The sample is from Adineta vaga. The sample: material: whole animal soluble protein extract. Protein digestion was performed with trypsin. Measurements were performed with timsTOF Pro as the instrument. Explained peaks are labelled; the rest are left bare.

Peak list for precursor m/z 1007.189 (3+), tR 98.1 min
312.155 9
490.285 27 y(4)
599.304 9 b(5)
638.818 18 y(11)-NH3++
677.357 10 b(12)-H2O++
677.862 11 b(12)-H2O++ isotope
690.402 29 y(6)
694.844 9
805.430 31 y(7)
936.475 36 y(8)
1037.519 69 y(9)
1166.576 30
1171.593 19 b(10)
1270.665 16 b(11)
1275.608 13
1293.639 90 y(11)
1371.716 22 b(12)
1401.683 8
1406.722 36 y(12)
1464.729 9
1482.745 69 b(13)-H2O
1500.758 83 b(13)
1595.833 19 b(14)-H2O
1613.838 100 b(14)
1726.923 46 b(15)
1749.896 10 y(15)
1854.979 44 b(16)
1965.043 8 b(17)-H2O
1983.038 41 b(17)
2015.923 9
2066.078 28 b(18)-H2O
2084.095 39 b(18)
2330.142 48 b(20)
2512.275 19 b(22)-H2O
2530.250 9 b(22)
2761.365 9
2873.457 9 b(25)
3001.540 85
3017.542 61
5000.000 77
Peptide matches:
1. VEQLESDRLTVTELIQQTMDSITELK (prob. 99%)
Modified residues: none | Cleavages seen: 14 of 25 | Residues whose order the peaks leave open: V1-E5, S6-T10, S21-I22, T23-L25